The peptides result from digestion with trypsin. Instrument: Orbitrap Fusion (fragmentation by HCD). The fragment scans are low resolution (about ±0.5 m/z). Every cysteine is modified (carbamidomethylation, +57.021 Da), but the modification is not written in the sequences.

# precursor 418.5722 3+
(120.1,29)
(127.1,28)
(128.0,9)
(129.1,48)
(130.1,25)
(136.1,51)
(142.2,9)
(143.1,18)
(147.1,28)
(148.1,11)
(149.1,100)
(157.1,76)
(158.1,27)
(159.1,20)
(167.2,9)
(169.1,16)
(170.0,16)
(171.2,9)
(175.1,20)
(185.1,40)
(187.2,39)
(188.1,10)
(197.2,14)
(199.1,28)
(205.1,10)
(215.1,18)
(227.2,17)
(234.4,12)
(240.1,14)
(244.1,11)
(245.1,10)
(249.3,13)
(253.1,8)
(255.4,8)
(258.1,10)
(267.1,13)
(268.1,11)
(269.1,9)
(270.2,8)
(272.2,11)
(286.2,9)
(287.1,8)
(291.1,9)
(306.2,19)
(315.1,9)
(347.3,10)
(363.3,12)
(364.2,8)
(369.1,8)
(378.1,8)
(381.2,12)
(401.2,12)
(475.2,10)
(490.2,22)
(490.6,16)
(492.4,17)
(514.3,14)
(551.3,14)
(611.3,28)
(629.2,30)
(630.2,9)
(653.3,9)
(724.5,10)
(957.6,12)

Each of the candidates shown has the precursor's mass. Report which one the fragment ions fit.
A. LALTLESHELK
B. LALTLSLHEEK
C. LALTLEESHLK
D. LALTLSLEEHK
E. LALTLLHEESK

Answer: E
Matched ions (b and y): 3 for A, 3 for B, 4 for C, 3 for D and 7 for E.

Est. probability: 98%
Ion assignments: 147.1: y1 | 363.3: y3 | 492.4: y4 | 629.2: y5 | 315.1: y5++ | 185.1: b2 | 129.1: y1-H2O | 475.2: y4-NH3 | 157.1: a2 | 381.2: b4-H2O or y10+++ | 630.2: y5 isotope